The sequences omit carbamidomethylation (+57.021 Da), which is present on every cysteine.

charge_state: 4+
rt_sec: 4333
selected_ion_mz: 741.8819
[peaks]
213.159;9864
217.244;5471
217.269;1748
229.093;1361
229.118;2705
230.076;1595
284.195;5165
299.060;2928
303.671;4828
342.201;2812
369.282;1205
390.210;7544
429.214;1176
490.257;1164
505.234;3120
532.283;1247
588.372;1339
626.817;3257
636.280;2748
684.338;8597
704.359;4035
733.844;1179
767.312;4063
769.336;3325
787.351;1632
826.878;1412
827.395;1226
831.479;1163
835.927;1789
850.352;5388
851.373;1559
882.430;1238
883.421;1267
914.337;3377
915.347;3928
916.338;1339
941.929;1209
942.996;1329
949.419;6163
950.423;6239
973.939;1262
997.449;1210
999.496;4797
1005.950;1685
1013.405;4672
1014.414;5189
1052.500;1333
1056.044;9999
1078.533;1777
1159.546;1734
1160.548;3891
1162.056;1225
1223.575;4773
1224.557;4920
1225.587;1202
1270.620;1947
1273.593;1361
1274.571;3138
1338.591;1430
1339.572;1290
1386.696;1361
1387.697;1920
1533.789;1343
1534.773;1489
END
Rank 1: IGIIDNNNPETIHFYASSFKDKEALK - 0.90
PTMs: none
Monoisotopic mass: 2963.5029 Da
Bonds covered: 7 of 25
Observed mass: 2963.498 Da
Order not fixed by the main ion series: I1-I3, I4-N8, P9-E10, T11-I12, F14-F19, K20-D21, K22-K26
Peak labels: 284.20 b3, 588.37 y5, 704.36 y18+++, 831.48 y7, 835.93 y14++, 943.00 y16++, 1056.04 y18++, 1533.79 y13
Looks chimeric with: LVETQDAKNPIVM(ox)MMDSGAR [z=3] - 213.16 b2, 342.20 b3, 390.21 y4, 505.23 y5, 767.31 y7

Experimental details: Sampled organism(s): Streptococcus mutans serotype C. Conditions of this sample: material: cytoplasmic membrane; medium: Terleckyj defined medium; genotype: wild type. Enzyme used for proteolysis: trypsin. MS instrument: Q Exactive HF.